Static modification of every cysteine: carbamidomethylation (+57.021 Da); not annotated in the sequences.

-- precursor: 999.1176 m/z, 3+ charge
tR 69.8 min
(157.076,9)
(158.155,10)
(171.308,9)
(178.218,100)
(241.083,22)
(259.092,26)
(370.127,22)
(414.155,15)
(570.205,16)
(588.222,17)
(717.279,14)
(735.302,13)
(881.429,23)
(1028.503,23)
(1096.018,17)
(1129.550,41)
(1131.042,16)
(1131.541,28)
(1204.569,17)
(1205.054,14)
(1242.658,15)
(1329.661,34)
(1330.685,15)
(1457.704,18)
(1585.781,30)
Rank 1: EEEEAFASSQSSQGAQSLTFSK[+114.0429]FEEK, probability 0.90
Mods: a diglycine remnant of ubiquitin on K22; Molecular formula: C127H191N33O51; Calculated monoisotopic mass: 2994.3367 Da; Species: Homo sapiens; Precursor neutral mass: 2994.331 Da
Ions assigned: 241.083 -> b2-H2O, 259.092 -> b2, 370.127 -> b3-H2O, 570.205 -> b5-H2O, 588.222 -> b5, 717.279 -> b6-H2O, 881.429 -> y6, 1028.503 -> y7, 1129.550 -> y8, 1131.042 -> y20 2+, 1131.541 -> y20 2+ M+1, 1204.569 -> y21 2+, 1242.658 -> y9, 1329.661 -> y10, 1457.704 -> y11, 1585.781 -> y13

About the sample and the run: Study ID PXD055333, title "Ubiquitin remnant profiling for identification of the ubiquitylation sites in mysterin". Biological source: Homo sapiens. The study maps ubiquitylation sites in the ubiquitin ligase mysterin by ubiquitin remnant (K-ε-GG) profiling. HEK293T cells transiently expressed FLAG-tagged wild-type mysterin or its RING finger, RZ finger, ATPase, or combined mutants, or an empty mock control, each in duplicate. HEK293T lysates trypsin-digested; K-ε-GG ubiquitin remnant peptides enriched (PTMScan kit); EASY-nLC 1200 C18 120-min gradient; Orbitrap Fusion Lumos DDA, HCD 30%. Sample conditions: strain: HEK293T; material: cells; genotype: mysterin RING finger and ATPase mutant (H4014N/K2426A/K2775A) overexpression; extract: K-ε-GG ubiquitin remnant peptide enrichment. The proteins had been digested by trypsin. Instrument = Orbitrap Fusion Lumos; fragmentation = HCD.